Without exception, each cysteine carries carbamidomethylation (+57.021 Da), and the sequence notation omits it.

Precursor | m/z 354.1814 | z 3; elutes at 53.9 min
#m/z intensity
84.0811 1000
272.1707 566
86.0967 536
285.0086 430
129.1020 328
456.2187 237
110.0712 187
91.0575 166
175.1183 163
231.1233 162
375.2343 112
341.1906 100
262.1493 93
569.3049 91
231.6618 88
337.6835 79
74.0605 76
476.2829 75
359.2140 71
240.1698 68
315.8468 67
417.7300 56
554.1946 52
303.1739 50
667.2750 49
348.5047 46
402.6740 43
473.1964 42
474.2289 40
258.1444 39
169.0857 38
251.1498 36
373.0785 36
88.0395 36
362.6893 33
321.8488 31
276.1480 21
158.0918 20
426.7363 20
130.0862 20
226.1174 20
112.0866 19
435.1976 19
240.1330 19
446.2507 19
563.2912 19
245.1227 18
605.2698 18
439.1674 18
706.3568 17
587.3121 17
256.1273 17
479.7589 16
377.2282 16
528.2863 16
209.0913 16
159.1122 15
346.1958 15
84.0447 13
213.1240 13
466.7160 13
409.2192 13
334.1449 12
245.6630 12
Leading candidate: KKHLDS[+79.9663]PR - near certain
Calculated mass: 1059.5226 Da
Explained intensity: 66%
Bonds covered: 7 of 7
Observed mass: 1059.522 Da
What each peak is:
- y1, 175.1183
- y2, 272.1707
- y3, 439.1674
- y4, 554.1946
- y5, 667.2750
- y5^2, 334.1449
- y6^2, 402.6740
- y7^2, 466.7160
- b2^2, 129.1020
- y1-NH3, 158.0918
- y3-H3PO4, 341.1906
- y4-H3PO4, 456.2187
- y5-H3PO4, 569.3049
- y6-H3PO4, 706.3568
- y7-H3PO4^2, 417.7300
- b2-NH3, 240.1698
- b3-NH3, 377.2282
- b4-NH3^2, 245.6630
- b5-NH3^2, 303.1739
- b6-H3PO4^2, 346.1958
- b7-NH3^2, 435.1976
- p-NH3^3, 348.5047
- int. HL, 251.1498
- imm(K-NH3), 84.0811
- imm(L/I), 86.0967
- imm(D), 88.0395
- imm(H), 110.0712
- imm(R-NH3), 112.0866

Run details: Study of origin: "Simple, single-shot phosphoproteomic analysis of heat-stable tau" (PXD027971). Organisms in this study: Macaca mulatta and Rattus norvegicus. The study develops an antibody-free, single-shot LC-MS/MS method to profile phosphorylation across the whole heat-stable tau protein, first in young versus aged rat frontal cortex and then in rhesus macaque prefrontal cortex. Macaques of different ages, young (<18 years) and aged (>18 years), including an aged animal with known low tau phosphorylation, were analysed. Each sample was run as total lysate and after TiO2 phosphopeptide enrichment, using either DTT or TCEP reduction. Heat-stable (boiled, high salt, beta-mercaptoethanol) brain lysate; DTT or TCEP reduction, iodoacetamide alkylation, trypsin digestion, C18 desalting; total or TiO2-enriched phosphopeptides; nanoAcquity C18 140 min gradient, Q Exactive Plus, top-20 DDA HCD. Recorded for this sample: material: dorsolateral prefrontal cortex; time: 28.6 years of age; age group: aged; extract: heat-stable fraction, TiO2 phosphopeptide enrichment. The digest was prepared with trypsin.